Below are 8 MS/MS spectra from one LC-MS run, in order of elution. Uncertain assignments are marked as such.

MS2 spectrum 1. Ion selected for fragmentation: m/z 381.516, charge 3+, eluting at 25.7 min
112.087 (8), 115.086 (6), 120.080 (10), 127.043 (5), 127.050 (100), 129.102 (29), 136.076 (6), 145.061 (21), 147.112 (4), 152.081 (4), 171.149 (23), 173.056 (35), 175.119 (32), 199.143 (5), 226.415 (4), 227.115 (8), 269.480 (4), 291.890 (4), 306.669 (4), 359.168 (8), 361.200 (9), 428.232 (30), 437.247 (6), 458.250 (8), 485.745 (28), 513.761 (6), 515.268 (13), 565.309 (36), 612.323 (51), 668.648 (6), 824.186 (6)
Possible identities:
  GDDSRPGPWR [99%]
PTMs: none
Intensity explained: 48%
Stretches of unproven order: G1-D2, S4-R5
Matched peaks: 112.087: immonium R-NH3, 145.061: a2, 173.056: b2, 175.119: y1, 306.669: y5++, 359.168: internal DSR, 361.200: y2, 428.232: y7++, 458.250: y3, 485.745: y8++, 515.268: y4, 612.323: y5

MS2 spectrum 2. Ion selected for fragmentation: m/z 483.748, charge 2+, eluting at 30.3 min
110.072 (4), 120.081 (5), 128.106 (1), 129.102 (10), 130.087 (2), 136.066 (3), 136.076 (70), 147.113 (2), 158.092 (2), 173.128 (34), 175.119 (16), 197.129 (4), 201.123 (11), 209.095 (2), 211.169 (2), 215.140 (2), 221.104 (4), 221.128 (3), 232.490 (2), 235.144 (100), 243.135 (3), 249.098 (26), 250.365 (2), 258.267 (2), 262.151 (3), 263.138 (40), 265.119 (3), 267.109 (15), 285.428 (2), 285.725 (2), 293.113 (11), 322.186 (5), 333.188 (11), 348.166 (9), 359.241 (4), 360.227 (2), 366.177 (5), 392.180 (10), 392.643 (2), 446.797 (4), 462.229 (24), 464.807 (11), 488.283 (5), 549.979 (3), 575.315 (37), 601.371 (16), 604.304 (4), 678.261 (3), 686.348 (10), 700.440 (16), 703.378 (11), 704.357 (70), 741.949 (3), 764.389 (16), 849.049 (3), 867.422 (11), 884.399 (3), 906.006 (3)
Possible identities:
  VYELQ(+0.98)ASR [99%]
PTMs: deamidation on Q5
Intensity explained: 61%
Stretches of unproven order: none
Matched peaks: 136.076: immonium Y, 158.092: y1-NH3, 175.119: y1, 215.140: internal EL-CO, 235.144: a2, 243.135: internal EL, 262.151: y2, 263.138: b2, 265.119: internal YE-CO, 293.113: internal YE, 333.188: y3, 392.180: b3, 462.229: y4, 575.315: y5, 686.348: y6-H2O, 704.357: y6, 867.422: y7

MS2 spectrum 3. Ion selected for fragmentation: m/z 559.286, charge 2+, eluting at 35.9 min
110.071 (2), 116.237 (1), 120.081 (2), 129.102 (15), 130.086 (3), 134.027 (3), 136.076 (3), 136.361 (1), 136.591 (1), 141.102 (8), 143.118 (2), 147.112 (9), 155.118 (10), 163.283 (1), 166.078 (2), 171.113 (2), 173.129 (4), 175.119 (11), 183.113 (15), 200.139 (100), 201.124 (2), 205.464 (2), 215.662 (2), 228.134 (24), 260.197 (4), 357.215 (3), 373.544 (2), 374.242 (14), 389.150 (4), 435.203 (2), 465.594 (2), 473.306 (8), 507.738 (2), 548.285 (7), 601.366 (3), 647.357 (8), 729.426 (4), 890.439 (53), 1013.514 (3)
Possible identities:
  NIC(+57.02)Q(+0.98)QVNIK [95%]
PTMs: carbamidomethylation on C3 and deamidation on Q4
Intensity explained: 68%
Stretches of unproven order: N1-I2, C3-Q4
Matched peaks: 129.102: y1-H2O, 130.086: y1-NH3, 147.112: y1, 200.139: a2, 228.134: b2, 260.197: y2, 357.215: y3-NH3, 374.242: y3, 473.306: y4, 601.366: y5, 890.439: y7

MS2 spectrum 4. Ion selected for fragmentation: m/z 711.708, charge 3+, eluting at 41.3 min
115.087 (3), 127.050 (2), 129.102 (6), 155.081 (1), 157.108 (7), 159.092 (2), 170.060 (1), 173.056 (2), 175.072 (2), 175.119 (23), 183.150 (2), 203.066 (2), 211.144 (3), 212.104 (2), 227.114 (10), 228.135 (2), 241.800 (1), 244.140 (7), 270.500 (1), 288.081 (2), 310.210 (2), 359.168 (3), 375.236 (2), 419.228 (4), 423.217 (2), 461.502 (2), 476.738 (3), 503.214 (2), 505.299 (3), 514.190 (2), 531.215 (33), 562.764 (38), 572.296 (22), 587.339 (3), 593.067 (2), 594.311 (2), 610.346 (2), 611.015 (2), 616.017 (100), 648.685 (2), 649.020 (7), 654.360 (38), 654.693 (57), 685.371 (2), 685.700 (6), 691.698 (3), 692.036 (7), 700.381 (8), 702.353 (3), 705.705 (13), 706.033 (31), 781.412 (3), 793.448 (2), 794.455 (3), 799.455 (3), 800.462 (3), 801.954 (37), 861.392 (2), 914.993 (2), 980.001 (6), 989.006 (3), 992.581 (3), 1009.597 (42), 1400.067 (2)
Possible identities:
  GDDSRPGPWRPLVKPGGWR [90%]
PTMs: none
Intensity explained: 83%
Stretches of unproven order: G1-D2, S4-R5, P6-R10, P11-L12, P15-W18
Matched peaks: 155.081: internal PG, 157.108: y1-H2O, 159.092: immonium W, 173.056: b2, 175.072: internal DS-CO, 175.119: y1, 183.150: internal PL-CO, 203.066: internal DS, 211.144: internal PL, 212.104: internal PGG, 244.140: internal SR, 288.081: b3, 310.210: internal PLV, 359.168: internal DSR, 505.299: y9++, 514.190: b5-NH3, 531.215: b5, 562.764: b10++, 572.296: y5, 594.311: internal PGPWR, 616.017: y16+++, 654.360: y17+++, 654.693: y17+++ M+1, 700.381: y6, 705.705: prec-H2O+++, 706.033: prec-NH3+++, 781.412: b14++, 793.448: y14-NH3++, 799.455: y7, 801.954: y14++, 980.001: b18++, 1009.597: y9

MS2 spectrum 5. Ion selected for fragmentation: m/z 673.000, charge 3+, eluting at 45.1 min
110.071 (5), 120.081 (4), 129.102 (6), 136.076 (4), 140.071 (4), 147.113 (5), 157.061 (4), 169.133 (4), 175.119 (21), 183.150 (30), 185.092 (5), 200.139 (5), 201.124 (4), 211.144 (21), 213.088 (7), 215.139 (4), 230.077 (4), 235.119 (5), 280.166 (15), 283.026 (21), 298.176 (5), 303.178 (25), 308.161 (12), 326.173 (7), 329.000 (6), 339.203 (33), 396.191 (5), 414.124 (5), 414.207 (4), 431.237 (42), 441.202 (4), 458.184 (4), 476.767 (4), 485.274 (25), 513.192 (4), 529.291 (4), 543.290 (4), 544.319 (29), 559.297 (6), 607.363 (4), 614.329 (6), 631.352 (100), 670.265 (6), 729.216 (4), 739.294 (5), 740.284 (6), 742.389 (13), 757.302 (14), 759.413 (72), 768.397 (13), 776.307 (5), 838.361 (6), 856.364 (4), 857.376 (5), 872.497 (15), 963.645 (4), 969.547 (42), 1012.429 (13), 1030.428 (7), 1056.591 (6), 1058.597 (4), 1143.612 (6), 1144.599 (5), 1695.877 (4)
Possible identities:
  ETIDNN(+0.98)SVSSPLQSLQQR [50%]
  ETIDN(+0.98)NSVSSPLQSLQQR [45%]
Matched peaks (top candidate): 175.119: y1, 183.150: internal PL-CO, 185.092: internal SP, 201.124: internal SL, 211.144: internal PL, 213.088: b2-H2O, 215.139: internal TI, 230.077: internal DN, 280.166: internal SPL-H2O, 298.176: internal SPL, 303.178: y2, 326.173: b3-H2O, 339.203: internal PLQ, 414.207: y3-NH3, 431.237: y3, 441.202: b4-H2O, 476.767: y8-NH3++, 485.274: y8++, 544.319: y4, 614.329: y5-NH3, 631.352: y5, 670.265: b6-H2O, 742.389: y6-NH3, 757.302: b7-H2O, 759.413: y6, 856.364: b8-H2O, 872.497: y7, 969.547: y8, 1030.428: b10-H2O, 1143.612: y10

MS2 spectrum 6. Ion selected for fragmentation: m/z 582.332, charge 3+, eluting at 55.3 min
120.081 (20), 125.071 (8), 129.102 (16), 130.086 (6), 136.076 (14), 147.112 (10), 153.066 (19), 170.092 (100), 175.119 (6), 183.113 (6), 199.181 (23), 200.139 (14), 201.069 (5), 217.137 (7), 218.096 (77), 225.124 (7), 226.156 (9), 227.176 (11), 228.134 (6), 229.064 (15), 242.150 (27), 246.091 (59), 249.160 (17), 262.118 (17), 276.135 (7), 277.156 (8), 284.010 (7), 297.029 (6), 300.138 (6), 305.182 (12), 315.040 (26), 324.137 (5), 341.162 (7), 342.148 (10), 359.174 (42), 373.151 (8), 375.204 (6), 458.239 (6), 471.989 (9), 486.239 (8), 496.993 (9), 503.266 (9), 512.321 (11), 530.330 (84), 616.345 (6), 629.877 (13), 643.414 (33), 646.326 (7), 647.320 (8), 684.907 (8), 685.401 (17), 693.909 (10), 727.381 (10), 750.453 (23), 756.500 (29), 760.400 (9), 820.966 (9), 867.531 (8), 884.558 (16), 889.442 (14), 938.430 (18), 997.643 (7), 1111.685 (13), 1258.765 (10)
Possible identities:
  NMLQFNLQILPKSAK [99%]
PTMs: none
Intensity explained: 65%
Stretches of unproven order: N1-M2, P11-K12, S13-A14
Matched peaks: 120.081: immonium F, 129.102: y1-H2O, 130.086: y1-NH3, 147.112: y1, 199.181: internal IL-CO, 200.139: y2-H2O, 218.096: a2, 226.156: internal PK, 227.176: internal IL, 228.134: internal NL, 229.064: b2-NH3, 242.150: internal LQ, 246.091: b2, 262.118: internal FN, 276.135: internal QF, 305.182: y3, 341.162: b3-H2O, 342.148: b3-NH3, 359.174: b3, 375.204: internal FNL, 503.266: internal LQFN, 512.321: y5-H2O, 530.330: y5, 629.877: y11++, 643.414: y6, 684.907: y12-H2O++, 685.401: y12-NH3++, 693.909: y12++, 750.453: y13++, 756.500: y7, 867.531: y8-NH3, 884.558: y8, 997.643: y9, 1111.685: y10, 1258.765: y11

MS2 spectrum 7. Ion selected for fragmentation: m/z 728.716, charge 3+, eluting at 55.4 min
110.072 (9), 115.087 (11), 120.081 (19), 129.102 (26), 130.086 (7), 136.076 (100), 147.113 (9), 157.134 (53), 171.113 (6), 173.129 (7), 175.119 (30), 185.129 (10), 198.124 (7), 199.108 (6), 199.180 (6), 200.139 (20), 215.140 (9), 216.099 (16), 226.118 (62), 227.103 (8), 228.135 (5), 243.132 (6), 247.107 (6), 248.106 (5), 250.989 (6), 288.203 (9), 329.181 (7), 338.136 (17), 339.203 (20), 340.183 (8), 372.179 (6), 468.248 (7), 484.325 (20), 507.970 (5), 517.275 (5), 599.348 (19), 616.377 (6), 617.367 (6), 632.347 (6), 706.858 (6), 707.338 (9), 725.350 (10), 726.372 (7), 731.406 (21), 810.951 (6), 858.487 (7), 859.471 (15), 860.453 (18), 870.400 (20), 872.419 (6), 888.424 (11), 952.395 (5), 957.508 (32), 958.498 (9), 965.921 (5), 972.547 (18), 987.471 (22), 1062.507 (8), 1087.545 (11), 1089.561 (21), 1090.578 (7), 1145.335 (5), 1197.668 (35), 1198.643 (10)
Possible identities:
  EPELQQYVPQLQN(+0.98)NTILR [75%]
  EPELQQYVPQLQNN(+0.98)TILR [25%]
Matched peaks (top candidate): 136.076: immonium Y, 175.119: y1, 198.124: internal PQ-CO, 199.108: a2, 215.140: internal TI, 216.099: internal NT, 226.118: internal PQ, 227.103: b2, 243.132: internal EL, 288.203: y2, 329.181: internal NTI, 338.136: b3-H2O, 339.203: internal PQL, 468.248: internal PELQ, 484.325: y4-H2O, 599.348: y5-NH3, 616.377: y5, 707.338: b6-H2O, 725.350: b6, 731.406: y6, 859.471: y7, 870.400: b7-H2O, 888.424: b7, 972.547: y8, 987.471: b8, 1197.668: y10

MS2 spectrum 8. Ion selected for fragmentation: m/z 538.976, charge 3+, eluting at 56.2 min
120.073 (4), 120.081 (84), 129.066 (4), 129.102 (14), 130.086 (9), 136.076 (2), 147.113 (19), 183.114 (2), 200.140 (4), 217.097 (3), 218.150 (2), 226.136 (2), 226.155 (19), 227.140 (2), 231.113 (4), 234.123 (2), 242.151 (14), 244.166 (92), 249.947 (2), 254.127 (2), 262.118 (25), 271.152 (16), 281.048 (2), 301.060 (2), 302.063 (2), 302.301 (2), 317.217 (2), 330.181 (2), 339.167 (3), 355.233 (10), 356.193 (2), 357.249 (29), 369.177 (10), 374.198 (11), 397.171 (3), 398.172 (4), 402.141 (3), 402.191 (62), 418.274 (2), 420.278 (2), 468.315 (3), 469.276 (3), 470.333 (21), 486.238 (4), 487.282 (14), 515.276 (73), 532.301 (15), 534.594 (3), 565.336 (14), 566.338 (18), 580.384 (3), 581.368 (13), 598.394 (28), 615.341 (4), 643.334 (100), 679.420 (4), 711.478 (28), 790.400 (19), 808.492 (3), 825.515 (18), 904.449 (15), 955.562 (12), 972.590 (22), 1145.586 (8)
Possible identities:
  RNMLQFNLQILPK [99%]
PTMs: none
Intensity explained: 86%
Stretches of unproven order: R1-N2
Matched peaks: 120.081: immonium F, 129.102: y1-H2O, 130.086: y1-NH3, 147.113: y1, 226.155: y2-H2O, 227.140: y2-NH3, 234.123: internal FN-CO, 242.151: internal LQ, 244.166: y2, 254.127: b2-NH3, 262.118: internal FN, 271.152: b2, 355.233: internal LQI, 356.193: internal NLQ, 357.249: y3, 374.198: a3, 402.191: b3, 468.315: internal LQIL, 469.276: internal NLQI, 470.333: y4, 487.282: a4, 515.276: b4, 581.368: y5-NH3, 598.394: y5, 615.341: a5, 643.334: b5, 711.478: y6, 790.400: b6, 808.492: y7-NH3, 825.515: y7, 904.449: b7, 955.562: y8-NH3, 972.590: y8, 1145.586: b9

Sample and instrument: Sample origin: Homo sapiens. Enzyme: trypsin. The experiment used HCD for fragmentation.